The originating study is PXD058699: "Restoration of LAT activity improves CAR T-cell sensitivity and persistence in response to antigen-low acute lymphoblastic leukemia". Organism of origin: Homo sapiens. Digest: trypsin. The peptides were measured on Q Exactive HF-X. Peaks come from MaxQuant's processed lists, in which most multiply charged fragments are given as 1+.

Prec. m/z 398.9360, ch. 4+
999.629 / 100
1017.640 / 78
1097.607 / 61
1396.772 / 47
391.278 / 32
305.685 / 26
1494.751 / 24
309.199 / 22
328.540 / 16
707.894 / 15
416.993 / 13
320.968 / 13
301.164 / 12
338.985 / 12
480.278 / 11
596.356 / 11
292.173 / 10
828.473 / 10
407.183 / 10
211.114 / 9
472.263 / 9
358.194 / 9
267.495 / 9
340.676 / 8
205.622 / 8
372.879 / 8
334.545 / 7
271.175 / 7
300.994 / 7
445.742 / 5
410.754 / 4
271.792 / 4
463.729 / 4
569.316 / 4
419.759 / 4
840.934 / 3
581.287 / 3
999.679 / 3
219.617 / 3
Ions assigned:
309.199 → y2 +QR[+6.0201]
472.263 → y3 +Y
569.316 → y4 +P
480.278 → y7^2+ +DR[+6.0201]L
292.173 → y2-NH3
407.183 → b6-H3PO4^2+
463.729 → b7-H3PO4^2+
Candidate peptides:
1. S[+79.9663]R[+6.0201]S[+79.9663]HDR[+6.0201]LPYQR[+6.0201] 0.90
Calculated monoisotopic mass: 1591.7156 Da; Error: -0.4 ppm; Intensity explained: 11%; Protein match: Dual specificity protein kinase CLK3 (CLK3, P49761); Taxon: Homo sapiens